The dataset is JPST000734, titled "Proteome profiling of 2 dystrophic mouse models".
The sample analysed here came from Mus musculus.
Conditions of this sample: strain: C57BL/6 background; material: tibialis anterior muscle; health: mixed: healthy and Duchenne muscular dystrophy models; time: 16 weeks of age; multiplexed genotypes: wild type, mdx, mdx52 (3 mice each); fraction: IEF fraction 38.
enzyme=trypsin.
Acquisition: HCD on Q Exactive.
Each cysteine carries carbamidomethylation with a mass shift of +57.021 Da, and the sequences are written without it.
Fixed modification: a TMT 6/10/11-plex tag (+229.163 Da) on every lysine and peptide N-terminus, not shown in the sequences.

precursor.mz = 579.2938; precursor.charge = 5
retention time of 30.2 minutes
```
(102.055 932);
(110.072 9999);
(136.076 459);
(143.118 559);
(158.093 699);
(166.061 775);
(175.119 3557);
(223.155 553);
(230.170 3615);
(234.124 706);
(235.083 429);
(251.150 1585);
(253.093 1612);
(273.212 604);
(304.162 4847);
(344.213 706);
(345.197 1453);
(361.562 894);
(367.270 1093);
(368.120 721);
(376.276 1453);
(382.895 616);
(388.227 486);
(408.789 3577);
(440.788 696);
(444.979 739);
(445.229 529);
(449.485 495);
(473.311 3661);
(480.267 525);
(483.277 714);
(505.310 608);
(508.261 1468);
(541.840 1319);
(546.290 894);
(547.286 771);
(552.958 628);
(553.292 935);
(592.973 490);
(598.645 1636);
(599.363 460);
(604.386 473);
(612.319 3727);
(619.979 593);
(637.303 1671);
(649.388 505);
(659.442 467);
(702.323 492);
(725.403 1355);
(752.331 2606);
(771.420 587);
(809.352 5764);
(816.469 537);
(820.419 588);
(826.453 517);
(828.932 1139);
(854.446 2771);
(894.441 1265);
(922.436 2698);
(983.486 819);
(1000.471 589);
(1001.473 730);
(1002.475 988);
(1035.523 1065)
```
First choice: DYEDGILHDDETNHEM[+15.9949]KK (99%)
Molecular formula: C115[13C]12H197N28[15N]3O43S | Mass error: +3.8 ppm | Intensity explained: 51% | Bond coverage: 12 of 17 | From protein: Protein mono-ADP-ribosyltransferase PARP4 (Parp4, E9PYK3) | Protein positions: 1128-1145 | Taxon: Mus musculus
Fragment assignments:
110.072,Imm-H
809.352,b5
473.311,y4-CH4SO(2+)
230.170,whole tag
408.789,y3-CH4SO(2+)
922.436,b6
752.331,b4
637.303,b3
508.261,b2
345.197,b1
376.276,y1
894.441,a6
367.270,y2(2+)
1035.523,b7
102.055,Imm-E
368.120,int HDD
440.788,y3(2+)
382.895,y5(3+)
505.310,y4(2+)
619.979,y11(3+)
480.267,a2
136.076,Imm-Y